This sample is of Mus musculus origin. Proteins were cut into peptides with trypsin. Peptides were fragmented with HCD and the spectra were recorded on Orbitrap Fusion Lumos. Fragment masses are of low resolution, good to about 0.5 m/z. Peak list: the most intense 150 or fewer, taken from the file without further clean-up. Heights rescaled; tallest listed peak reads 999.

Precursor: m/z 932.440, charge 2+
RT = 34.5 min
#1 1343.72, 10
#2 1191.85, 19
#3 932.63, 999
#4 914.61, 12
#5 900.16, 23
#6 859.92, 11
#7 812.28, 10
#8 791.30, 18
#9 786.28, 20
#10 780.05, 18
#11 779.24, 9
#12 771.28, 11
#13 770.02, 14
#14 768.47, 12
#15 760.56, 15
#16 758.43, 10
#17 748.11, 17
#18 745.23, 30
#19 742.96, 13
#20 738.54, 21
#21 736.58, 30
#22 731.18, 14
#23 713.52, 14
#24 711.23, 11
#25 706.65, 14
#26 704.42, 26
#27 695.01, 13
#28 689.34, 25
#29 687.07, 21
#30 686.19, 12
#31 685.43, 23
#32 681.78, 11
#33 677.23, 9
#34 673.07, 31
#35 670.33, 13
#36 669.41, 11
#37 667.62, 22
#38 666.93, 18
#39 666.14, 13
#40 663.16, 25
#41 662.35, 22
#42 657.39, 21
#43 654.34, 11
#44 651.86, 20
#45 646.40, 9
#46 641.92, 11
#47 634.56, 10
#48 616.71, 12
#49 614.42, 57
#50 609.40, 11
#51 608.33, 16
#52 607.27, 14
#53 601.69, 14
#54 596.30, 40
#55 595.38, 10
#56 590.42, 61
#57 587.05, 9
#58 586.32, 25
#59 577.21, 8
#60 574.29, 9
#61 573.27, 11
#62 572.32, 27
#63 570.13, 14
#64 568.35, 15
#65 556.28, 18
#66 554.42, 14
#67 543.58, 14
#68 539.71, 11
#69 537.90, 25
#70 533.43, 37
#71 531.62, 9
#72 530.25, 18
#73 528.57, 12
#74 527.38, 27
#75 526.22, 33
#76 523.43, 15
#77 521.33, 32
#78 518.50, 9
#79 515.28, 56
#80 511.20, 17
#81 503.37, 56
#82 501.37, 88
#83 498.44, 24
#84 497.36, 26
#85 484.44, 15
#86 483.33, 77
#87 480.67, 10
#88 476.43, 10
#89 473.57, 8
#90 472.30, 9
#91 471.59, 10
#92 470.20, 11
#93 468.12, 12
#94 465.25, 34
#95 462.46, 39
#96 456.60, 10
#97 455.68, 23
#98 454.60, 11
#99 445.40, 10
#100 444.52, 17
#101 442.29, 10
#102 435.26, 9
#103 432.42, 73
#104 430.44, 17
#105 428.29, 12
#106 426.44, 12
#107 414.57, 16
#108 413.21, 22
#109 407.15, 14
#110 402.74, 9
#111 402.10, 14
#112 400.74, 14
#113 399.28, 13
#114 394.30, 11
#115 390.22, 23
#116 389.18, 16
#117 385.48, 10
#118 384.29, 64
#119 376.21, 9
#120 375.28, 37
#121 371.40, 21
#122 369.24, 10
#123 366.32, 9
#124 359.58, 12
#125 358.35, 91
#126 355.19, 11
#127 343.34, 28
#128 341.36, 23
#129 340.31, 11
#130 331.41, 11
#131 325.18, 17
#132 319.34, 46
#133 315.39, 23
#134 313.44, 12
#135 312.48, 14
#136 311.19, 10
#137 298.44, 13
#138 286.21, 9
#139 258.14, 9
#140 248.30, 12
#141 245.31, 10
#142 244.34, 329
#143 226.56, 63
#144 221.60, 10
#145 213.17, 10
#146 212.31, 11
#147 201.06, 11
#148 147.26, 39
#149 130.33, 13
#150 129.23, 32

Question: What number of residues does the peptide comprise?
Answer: Peptide length = 16 residues.

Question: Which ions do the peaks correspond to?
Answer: 147.26 [y1+] | 244.34 [y2+] | 375.28 [y3+] | 476.43 [y4+] | 533.43 [y5+] | 662.35 [y6+] | 503.37 [y9++] | 596.30 [y11++] | 526.22 [b4+] | 129.23 [y1-H2O+] | 358.35 [y3-NH3+] | 515.28 [y5-H2O+] | 371.40 [b3-H2O+] | 376.21 [y3+ 13C]

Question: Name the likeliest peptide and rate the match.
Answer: KLM[Oxidation]HM[Oxidation]ADTIEEGTMPK
ID confidence: 99%

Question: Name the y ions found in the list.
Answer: y1, y2, y3, y4, y5, y6, y9 and y11.

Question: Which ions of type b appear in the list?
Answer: b4.

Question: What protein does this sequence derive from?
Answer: Guanine nucleotide-binding protein G(t) subunit alpha-1 (Gnat1, P20612), residues 102 to 117.